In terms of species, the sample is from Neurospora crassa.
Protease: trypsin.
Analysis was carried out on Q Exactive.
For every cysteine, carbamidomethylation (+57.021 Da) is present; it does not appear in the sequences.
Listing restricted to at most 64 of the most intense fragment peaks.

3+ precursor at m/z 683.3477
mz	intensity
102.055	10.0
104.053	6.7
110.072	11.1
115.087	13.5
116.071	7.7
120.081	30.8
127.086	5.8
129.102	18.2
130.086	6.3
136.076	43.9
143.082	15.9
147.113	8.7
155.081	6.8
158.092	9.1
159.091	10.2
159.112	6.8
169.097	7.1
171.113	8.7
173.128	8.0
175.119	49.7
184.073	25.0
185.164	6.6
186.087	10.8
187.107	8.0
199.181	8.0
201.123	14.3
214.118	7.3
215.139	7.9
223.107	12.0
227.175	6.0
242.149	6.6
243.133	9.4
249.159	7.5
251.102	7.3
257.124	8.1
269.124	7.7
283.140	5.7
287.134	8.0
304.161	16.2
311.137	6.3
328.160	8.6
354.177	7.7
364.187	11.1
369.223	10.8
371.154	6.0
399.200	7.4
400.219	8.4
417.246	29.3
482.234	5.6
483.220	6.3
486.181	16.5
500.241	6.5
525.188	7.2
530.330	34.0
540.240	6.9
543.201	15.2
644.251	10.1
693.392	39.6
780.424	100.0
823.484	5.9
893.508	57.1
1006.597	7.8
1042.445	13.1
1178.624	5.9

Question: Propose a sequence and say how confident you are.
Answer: AAANATGPTDGDILSYILER
Posterior probability: 99%

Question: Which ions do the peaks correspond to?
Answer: imm(E) (102.055), a2 (115.087), internal GP-CO (127.086), imm(Y) (136.076), b2 (143.082), internal GP (155.081), y1-NH3 (158.092), internal LS-CO (173.128), y1 (175.119), internal AN (186.087), internal IL-CO (199.181), internal LS (201.123), b3 (214.118), internal LE-CO (215.139), internal SY-CO (223.107), internal IL (227.175), internal LE (243.133), internal SY (251.102), internal AAN (257.124), y2-NH3 (287.134), y2 (304.161), b4-NH3 (311.137), b4 (328.160), internal LSY (364.187), internal GPTD (371.154), b5 (399.200), y3-NH3 (400.219), y3 (417.246), b6-H2O (482.234), b6-NH3 (483.220), internal PTDGD (486.181), b6 (500.241), y4 (530.330), b7-NH3 (540.240), y5 (693.392), y6 (780.424), y7 (893.508), y8 (1006.597), b12 (1042.445), y10 (1178.624)